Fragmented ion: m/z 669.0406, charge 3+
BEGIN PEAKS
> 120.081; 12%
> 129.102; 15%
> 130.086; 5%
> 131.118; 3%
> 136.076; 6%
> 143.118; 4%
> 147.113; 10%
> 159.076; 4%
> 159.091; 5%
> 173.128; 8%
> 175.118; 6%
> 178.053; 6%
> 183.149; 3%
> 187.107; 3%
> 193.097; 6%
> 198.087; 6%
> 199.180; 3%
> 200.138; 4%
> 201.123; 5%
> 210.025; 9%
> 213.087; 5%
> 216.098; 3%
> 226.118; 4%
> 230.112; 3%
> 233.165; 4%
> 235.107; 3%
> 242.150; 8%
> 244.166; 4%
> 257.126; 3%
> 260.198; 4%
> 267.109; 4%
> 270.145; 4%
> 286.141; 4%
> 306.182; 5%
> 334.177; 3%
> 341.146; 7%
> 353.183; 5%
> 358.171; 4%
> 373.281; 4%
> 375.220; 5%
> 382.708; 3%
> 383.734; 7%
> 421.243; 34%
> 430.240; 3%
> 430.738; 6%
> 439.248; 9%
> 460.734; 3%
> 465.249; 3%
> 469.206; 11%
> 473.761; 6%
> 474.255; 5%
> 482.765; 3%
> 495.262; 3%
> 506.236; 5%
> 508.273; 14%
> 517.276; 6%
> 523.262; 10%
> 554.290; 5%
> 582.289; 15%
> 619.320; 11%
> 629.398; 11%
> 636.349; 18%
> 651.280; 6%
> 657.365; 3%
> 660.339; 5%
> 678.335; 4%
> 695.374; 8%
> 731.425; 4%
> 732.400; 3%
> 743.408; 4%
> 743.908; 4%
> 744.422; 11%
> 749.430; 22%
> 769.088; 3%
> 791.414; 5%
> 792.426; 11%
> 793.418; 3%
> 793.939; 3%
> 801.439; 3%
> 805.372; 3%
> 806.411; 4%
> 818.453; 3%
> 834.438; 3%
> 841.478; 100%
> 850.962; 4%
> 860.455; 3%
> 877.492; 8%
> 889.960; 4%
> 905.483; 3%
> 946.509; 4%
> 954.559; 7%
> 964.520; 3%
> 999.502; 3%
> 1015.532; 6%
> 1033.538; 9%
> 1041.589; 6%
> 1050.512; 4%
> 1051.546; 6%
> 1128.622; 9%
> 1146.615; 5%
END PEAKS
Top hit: QSH(cam)LLLQSSLPDQQLLK 0.65; alternatively (cam)-QSHLLLQSSLPDQQLLK 0.05
Positional isomers that this scan does not fully resolve.
Measured neutral mass: 2004.100 Da
Peak assignments (top candidate):
mz,ion
129.10,y1-H2O
130.09,y1-NH3
147.11,y1
173.13,int(SL-CO)
198.09,b2-H2O
201.12,int(SL)
213.09,int(PD)
216.10,b2
242.15,int(LQ)
257.13,int(QQ)
260.20,y2
341.15,int(PDQ)
373.28,y3
375.22,b6^2
421.24,y7^2
430.24,b7-H2O^2
430.74,b7-NH3^2
439.25,b7^2
469.21,int(PDQQ)
473.76,b8-H2O^2
474.26,b8-NH3^2
482.77,b8^2
506.24,b4-NH3
517.28,b9-H2O^2
523.26,b4
582.29,int(PDQQL)
619.32,b5-NH3
629.40,y5
636.35,b5
695.37,int(PDQQLL)
731.43,b6-H2O
732.40,b6-NH3
744.42,y6
749.43,b6
841.48,y7
860.46,b7-NH3
877.49,b7
946.51,b8-H2O
954.56,y8
964.52,b8
1033.54,b9-H2O
1041.59,y9
1051.55,b9
1128.62,y10

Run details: organism=Mus musculus. Recorded for this sample: material: keratinocytes; genotype: Cre-inducible TurboID-MAP3K1 transgenic. The proteins were cleaved with trypsin. For these measurements the instrument was Orbitrap Eclipse and fragmentation was done by HCD.